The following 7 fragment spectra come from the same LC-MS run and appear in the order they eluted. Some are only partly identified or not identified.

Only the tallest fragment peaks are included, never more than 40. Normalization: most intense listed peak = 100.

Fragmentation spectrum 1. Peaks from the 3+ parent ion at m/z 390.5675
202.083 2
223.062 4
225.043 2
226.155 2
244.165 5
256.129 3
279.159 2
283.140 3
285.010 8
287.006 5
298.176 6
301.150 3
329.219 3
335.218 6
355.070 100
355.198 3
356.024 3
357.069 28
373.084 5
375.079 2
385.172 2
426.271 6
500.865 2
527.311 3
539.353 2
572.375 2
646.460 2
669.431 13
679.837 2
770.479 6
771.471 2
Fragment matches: 226.155 (y2-H2O); 244.165 (y2); 283.140 (b3-H2O); 298.176 (VTP internal); 301.150 (b3); 335.218 (y5++); 355.198 (b7-NH3++); 426.271 (y7-H2O++); 572.375 (y4); 669.431 (y5); 770.479 (y6)
Match: VNSVTPKK[+72.0211]PK (low) / VNSVTPK[+72.0211]KPK (very low)
Species: Homo sapiens

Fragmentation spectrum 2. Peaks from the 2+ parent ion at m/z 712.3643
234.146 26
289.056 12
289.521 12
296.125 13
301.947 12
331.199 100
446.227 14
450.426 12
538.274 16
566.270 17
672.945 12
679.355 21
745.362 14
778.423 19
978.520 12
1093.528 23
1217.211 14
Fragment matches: 234.146 (y2); 331.199 (y3); 446.227 (y4); 538.274 (a4); 566.270 (b4); 679.355 (b5); 778.423 (b6); 1093.528 (b9)
Match: K[+72.0211]NNHIVAEDPSK (medium)

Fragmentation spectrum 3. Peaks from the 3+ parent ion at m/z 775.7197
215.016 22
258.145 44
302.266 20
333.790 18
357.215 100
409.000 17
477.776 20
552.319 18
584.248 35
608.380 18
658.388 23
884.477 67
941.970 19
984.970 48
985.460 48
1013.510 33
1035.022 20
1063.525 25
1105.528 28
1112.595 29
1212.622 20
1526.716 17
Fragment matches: 258.145 (b2); 357.215 (b3); 658.388 (b6); 884.477 (y8); 984.970 (y17++); 1013.510 (y9); 1112.595 (y10)
Match: K[+72.0211]GVSTLC[+57.0215]EEHVEPETTLPAR (low)

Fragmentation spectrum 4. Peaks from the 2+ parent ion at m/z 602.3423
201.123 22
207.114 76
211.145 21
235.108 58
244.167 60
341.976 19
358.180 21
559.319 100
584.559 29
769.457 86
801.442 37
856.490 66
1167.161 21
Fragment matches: 201.123 (IS internal); 207.114 (a2); 211.145 (PI internal); 235.108 (b2); 559.319 (y4); 769.457 (y6); 856.490 (y7)
Match: SFISPIPSK[+72.0211]R (low)

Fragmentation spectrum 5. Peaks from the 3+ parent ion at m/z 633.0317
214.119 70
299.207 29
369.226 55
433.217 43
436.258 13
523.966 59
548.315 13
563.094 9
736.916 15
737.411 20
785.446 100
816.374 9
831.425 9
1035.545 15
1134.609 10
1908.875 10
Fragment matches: 214.119 (b3); 369.226 (y3); 436.258 (PPIQ internal); 736.916 (y12++); 737.411 (y12++ M+1); 785.446 (y13++); 1035.545 (y8); 1134.609 (y9)
Match: AAAIPPIQVTK[+72.0211]VHEPPR via the M+1 peak (low)

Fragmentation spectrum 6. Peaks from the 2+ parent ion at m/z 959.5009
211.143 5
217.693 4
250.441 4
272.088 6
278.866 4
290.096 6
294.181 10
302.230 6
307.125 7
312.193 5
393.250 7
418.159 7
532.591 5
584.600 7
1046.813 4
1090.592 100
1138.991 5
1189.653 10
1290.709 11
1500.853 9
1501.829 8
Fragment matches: 211.143 (PL internal); 272.088 (b3-H2O); 290.096 (b3); 294.181 (PLT-H2O internal); 312.193 (PLT internal); 418.159 (b4); 1090.592 (y9); 1189.653 (y10); 1290.709 (y11); 1500.853 (y13)
Match: SSDQPLTVPVSPK[+72.0211]FSTR (very low)

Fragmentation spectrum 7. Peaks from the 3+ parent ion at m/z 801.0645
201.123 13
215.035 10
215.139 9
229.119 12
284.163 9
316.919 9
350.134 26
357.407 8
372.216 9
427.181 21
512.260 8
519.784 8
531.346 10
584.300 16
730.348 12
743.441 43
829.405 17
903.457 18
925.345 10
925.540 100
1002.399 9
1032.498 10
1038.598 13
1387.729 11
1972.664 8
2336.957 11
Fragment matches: 372.216 (y6++); 427.181 (PDVD internal); 531.346 (y4); 829.405 (b8); 903.457 (y7); 1032.498 (y8)
Match: GPFVEAEVPDVDLEC[+57.0215]PDAK[+72.0211]LK via the M+1 peak (very low) / GPFVEAEVPDVDLEC[+57.0215]PDAKLK[+72.0211] via the M+1 peak (very low)

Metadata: Species of origin: Homo sapiens. The study asks whether the sirtuins SIRT1 and SIRT3 remove lysine lactylation (Kla) and which proteins they target. Proteins from wild-type, SIRT1 knockout and SIRT3 knockout HepG2 cells were digested, and lactylated or acetylated peptides were enriched with pan-specific antibodies and quantified. Sample conditions: strain: HepG2; material: cells; health: hepatoblastoma; genotype: wild type; extract: lysine lactylation peptide enrichment (pan anti-Kla). The digesting enzyme was trypsin. Measured on Q Exactive HF (HCD).